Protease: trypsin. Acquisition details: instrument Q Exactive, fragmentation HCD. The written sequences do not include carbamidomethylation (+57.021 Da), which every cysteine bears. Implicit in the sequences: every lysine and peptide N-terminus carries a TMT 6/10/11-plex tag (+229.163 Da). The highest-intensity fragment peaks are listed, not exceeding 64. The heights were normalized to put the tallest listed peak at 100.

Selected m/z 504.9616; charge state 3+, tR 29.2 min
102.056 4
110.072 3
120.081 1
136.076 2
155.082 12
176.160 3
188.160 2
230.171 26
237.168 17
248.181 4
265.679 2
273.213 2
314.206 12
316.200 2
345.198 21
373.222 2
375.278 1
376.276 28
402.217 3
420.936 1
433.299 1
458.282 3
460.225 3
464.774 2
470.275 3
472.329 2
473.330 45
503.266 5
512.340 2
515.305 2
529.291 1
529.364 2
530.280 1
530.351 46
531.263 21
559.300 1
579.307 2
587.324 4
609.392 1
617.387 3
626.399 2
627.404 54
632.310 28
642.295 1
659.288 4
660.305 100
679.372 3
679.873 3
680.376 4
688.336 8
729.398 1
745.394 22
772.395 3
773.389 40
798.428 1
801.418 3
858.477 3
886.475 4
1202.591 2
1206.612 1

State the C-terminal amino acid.
Lysine, K.

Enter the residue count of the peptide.
10 amino acid residues.

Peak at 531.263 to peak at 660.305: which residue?
They sit 129.042 apart, and that matches glutamate (E) (residue mass 129.043).

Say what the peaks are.
y1 376.276
y2 473.330
y2++ 237.168
y3 530.351
y3++ 265.679
y4 627.404
y4++ 314.206
b1 345.198
b2 402.217
b3 531.263
b4 660.305
b5 773.389
b6 886.475
y3-H2O 512.340
y4-H2O 609.392
b4-H2O 642.295
a3 503.266
a4 632.310
a5 745.394
a6 858.477
internal PG 155.082
imm E 102.056
whole tag 230.171

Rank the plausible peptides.
N(deam)GEEIIPGPK (confident, 99%)

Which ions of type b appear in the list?
b1, b2, b3, b4, b5 and b6.